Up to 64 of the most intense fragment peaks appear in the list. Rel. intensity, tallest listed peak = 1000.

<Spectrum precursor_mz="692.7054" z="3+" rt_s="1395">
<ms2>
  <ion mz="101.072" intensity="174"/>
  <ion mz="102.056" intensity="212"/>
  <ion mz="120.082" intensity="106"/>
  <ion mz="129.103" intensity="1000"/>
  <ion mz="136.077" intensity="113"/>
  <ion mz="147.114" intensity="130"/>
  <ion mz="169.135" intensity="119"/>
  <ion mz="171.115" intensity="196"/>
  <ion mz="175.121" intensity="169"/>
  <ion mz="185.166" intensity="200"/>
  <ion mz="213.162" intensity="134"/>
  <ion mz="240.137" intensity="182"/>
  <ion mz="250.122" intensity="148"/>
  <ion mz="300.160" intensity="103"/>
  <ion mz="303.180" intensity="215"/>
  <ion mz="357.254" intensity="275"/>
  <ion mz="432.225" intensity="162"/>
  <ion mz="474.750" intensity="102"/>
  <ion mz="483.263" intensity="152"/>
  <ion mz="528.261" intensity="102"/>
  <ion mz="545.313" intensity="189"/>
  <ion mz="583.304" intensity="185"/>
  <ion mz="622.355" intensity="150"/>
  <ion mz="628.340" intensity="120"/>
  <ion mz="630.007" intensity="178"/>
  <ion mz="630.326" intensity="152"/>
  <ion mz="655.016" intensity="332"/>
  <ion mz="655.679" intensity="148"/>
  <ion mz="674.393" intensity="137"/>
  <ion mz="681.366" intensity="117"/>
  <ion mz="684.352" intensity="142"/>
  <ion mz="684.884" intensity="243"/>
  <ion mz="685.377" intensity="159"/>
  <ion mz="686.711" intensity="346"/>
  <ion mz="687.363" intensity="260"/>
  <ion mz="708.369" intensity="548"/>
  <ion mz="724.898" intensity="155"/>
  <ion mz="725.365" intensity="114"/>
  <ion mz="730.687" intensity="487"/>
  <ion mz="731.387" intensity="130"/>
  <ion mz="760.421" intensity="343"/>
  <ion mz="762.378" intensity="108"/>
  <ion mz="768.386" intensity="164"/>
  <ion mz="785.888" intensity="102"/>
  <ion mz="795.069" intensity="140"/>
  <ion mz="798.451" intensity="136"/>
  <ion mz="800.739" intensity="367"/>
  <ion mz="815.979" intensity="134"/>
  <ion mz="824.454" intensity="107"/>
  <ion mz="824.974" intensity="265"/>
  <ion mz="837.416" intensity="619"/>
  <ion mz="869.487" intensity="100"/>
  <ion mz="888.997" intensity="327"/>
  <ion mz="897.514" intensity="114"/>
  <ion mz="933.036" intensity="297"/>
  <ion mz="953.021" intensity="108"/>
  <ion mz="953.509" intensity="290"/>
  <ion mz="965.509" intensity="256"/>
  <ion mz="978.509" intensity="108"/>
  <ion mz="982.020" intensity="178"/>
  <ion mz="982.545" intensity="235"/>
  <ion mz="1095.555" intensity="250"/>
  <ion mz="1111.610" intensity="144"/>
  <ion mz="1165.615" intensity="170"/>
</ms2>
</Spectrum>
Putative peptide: LGEEKAGLLAEKEYLEQR (very high)
Calculated monoisotopic mass: 2075.0899 Da | Error: +2.2 ppm | Backbone bonds with an ion: 16 of 17 | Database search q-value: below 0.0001 | Neutral mass: 2075.094 Da
Peak labels: 175.121 y1, 303.180 y2, 432.225 y3, 545.313 y4, 708.369 y5, 837.416 y6, 965.509 y7, 483.263 y7++, 1165.615 y9, 583.304 y9++, 724.898 y12++, 760.421 y13++, 824.454 y14++, 888.997 y15++, 953.509 y16++, 982.020 y17++, 655.016 y17+++, 171.115 b2, 300.160 b3, 628.340 b6, 798.451 b8, 982.545 b10, 1111.610 b11, 684.884 b13++, 474.750 y7-NH3++, 686.711 precursor-H2O+++, 101.072 imm(Q), 102.056 imm(E), 136.077 imm(Y)

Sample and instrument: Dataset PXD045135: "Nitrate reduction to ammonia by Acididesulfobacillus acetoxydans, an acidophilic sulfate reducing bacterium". The sample originates from Acididesulfobacillus acetoxydans. Recorded for this sample: strain: DSM 29876; material: cells; medium: anoxic basal medium with glycerol and yeast extract; time: mid-exponential phase; treatment: sulfate as electron acceptor (20 mM sulfate). The enzyme used for digestion was trypsin. The instrument in this experiment was Orbitrap Exploris 480; ions were fragmented by HCD.